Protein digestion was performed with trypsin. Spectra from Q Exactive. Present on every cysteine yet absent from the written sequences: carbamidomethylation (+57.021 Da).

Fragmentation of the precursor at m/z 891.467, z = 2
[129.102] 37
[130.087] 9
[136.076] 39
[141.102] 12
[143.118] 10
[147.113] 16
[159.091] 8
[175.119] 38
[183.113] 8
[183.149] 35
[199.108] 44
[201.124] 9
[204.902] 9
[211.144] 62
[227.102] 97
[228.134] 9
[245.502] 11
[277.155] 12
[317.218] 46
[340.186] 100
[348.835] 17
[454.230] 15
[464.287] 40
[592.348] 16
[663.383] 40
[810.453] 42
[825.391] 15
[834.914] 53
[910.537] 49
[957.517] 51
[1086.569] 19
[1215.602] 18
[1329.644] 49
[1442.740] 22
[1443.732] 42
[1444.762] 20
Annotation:
147.113 → y1 +K
317.218 → y3 +GI
464.287 → y4 +F
592.348 → y5 +Q
663.383 → y6 +A
810.453 → y7 +F
957.517 → y8 +F
1086.569 → y9 +E
1215.602 → y10 +E
1329.644 → y11 +N
1442.740 → y12 +L
834.914 → y14++ +PE
211.144 → b2 +LP
340.186 → b3 +E
825.391 → b7
129.102 → y1-H2O
130.087 → y1-NH3
183.149 → a2
199.108 → int. PE-CO
227.102 → int. PE
228.134 → int. LN
454.230 → int. PELN
Sequence: LPELNEEFFAQFGIK
Match probability: 0.99
Not ruled out: none found
Mods: none | Formula: C85H124N18O24 | Calculated monoisotopic mass: 1780.9036 Da | Explained intensity: 75% | Bond coverage: 13 of 14 | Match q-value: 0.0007